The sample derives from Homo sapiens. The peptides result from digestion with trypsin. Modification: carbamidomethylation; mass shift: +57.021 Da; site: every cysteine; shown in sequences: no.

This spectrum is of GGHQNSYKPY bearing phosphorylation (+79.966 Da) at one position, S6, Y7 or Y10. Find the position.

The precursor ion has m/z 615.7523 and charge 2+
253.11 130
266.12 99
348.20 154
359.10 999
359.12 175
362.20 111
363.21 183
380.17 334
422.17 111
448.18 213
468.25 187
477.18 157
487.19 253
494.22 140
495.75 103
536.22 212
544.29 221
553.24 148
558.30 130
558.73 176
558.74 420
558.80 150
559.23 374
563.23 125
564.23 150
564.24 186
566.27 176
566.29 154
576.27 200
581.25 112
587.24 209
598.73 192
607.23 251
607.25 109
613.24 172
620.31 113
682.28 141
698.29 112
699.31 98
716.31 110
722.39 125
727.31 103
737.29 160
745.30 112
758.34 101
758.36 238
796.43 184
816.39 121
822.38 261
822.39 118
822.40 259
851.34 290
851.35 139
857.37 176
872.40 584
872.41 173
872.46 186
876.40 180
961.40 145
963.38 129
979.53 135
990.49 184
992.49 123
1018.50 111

A modification at Y10 accounts for y2 at 359.10, y3 at 487.19 and b8 at 872.40, whereas one at Y7 does not. The assignment to Y10 agrees with y2 at 359.10, y3 at 487.19 and b8 at 872.40, while the assignment to S6 does not. It sits on Y10: GGHQNSYKPY[Phospho].

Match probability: 99%
Marked peaks:
mz,ion
359.10,y2
380.17,b4
477.18,b5-NH3
487.19,y3
494.22,b5
558.73,y8(2+)
563.23,b6-H2O
581.25,b6
587.24,y9(2+)
607.23,p-NH3(2+)
737.29,y5
851.34,y6
872.40,b8
961.40,y7-H2O